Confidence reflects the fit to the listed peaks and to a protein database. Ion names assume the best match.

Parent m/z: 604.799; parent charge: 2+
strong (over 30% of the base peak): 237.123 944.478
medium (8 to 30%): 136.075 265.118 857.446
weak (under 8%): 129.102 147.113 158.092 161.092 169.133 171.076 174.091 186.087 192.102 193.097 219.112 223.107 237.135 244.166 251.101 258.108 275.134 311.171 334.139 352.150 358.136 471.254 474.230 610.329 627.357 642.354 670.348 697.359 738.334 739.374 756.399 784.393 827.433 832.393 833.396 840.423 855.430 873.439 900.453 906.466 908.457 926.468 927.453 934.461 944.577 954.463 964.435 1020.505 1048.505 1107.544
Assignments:
| m/z | ion |
|---|---|
| 161.092 | y2 |
| 275.134 | y3 |
| 471.254 | y5 |
| 627.357 | y6 |
| 756.399 | y7 |
| 857.446 | y8 |
| 944.478 | y9 |
| 1107.544 | y10 |
| 265.118 | b2 |
| 352.150 | b3 |
| 738.334 | b6 |
| 934.461 | b8 |
| 1048.505 | b9 |
| 258.108 | y3-NH3 |
| 610.329 | y6-NH3 |
| 739.374 | y7-NH3 |
| 840.423 | y8-NH3 |
| 926.468 | y9-H2O |
| 927.453 | y9-NH3 |
| 334.139 | b3-H2O |
| 237.123 | a2 |
| 906.466 | a8 |
| 1020.505 | a9 |
| 158.092 | int(NA-CO) |
| 186.087 | int(NA) |
| 223.107 | int(YS-CO) |
| 251.101 | int(YS) |
| 311.171 | int(PVN) |
| 474.230 | int(STER) |
| 136.075 | Y immonium |
Top candidate: TYSTERPVNAA
Confidence: confident
Molecular formula: C51H81N15O19
Calculated mass: 1207.5833 Da
Matched intensity: 84%
Species: Marchantia polymorpha
Observed mass: 1207.583 Da
Cleavage: one end was not made by the enzyme
Order not shown by the fragments: P7-V8

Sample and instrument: The specimen is from Marchantia polymorpha. For digestion, trypsin was used. How were the spectra acquired? On Orbitrap Exploris 480, using HCD.